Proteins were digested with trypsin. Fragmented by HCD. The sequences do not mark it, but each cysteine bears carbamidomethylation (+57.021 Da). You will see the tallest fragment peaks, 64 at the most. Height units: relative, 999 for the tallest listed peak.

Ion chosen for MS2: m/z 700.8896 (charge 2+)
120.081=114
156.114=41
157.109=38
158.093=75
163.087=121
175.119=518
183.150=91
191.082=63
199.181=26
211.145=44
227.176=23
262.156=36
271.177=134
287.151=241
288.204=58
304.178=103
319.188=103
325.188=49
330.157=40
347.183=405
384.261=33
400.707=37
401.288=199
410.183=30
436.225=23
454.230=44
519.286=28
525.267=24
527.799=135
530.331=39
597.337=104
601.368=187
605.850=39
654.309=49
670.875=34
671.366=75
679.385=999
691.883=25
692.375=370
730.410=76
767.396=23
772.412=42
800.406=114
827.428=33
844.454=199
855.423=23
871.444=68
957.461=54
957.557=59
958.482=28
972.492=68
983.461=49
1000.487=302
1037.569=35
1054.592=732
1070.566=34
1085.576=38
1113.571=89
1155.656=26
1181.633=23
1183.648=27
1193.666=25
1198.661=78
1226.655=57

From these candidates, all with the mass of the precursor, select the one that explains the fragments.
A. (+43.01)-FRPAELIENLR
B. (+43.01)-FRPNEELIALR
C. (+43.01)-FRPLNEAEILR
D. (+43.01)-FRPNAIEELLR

C. Looking at matched b and y ions, we get 9 for A, 9 for B, 20 for C and 14 for D.

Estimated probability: 99%
Marked peaks: 1054.592 = y(9), 175.119 = y(1), 347.183 = b(2), 692.375 = prec-NH3^2, 1000.487 = b(8), 844.454 = y(7), 401.288 = y(3), 601.368 = y(5), 527.799 = y(9)^2, 271.177 = y(2)-NH3, 163.087 = a(1), 800.406 = b(6), 120.081 = immonium F, 597.337 = y(10)-NH3^2, 319.188 = a(2), 183.150 = int PL-CO, 1113.571 = b(9), 1198.661 = a(10), 730.410 = y(6), 158.093 = y(1)-NH3, 671.366 = b(5), 871.444 = b(7), 972.492 = a(8), 191.082 = b(1), 288.204 = y(2), 1226.655 = b(10), 325.188 = int PLN, 983.461 = b(8)-NH3, 654.309 = int PLNEAE, 454.230 = int PLNE, 211.145 = int PL, 772.412 = a(6), 330.157 = b(2)-NH3, 605.850 = y(10)^2, 530.331 = y(4), 157.109 = y(1)-H2O, 1085.576 = a(9), 400.707 = b(6)^2, 1037.569 = y(9)-NH3, 827.428 = y(7)-NH3, 384.261 = y(3)-NH3, 519.286 = y(9)-NH3^2, 199.181 = int IL-CO, 1193.666 = y(10)-NH3, 691.883 = prec-H2O^2, 525.267 = int PLNEA, 227.176 = int IL, 436.225 = b(7)^2